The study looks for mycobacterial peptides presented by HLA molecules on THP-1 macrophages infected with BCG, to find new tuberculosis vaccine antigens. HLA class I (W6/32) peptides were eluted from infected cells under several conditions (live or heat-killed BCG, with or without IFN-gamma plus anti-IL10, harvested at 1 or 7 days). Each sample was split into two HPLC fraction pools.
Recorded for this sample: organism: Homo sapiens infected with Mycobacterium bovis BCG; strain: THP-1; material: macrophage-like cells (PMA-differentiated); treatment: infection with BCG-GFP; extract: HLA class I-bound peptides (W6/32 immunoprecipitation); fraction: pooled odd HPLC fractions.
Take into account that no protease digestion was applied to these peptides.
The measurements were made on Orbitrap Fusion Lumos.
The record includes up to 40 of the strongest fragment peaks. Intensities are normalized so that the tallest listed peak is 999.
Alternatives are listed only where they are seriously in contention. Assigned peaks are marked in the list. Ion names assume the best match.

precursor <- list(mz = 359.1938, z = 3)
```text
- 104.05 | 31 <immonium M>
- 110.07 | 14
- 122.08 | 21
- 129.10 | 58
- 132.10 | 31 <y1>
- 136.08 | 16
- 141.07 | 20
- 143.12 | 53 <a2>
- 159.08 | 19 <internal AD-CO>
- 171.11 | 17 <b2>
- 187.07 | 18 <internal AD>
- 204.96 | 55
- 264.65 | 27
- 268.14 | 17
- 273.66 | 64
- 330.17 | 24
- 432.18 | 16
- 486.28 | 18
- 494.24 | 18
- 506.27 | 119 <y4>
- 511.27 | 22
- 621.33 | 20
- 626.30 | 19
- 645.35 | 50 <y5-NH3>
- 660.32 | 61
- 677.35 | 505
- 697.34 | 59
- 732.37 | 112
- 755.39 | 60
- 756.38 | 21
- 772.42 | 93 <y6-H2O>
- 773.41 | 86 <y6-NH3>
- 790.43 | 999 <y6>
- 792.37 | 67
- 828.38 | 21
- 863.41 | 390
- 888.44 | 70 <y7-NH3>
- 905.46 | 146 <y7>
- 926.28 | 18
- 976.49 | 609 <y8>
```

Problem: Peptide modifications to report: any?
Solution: No modification to report.

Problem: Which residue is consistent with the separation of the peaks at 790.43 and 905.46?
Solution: The interval measures 115.03 and matches aspartate (D), residue mass 115.03.

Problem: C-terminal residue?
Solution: Leucine or isoleucine, written L/I.

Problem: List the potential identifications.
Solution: VADQRSRML (99%)

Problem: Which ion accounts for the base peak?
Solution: At m/z 790.43 the ion is y6, which denotes the last 6 residues (QRSRML), charge 1+.

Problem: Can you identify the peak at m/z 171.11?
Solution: At m/z 171.11 the ion is b2, which denotes the first 2 residues (VA), charge 1+.

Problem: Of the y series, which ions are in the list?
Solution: y1, y4, y6, y7 and y8.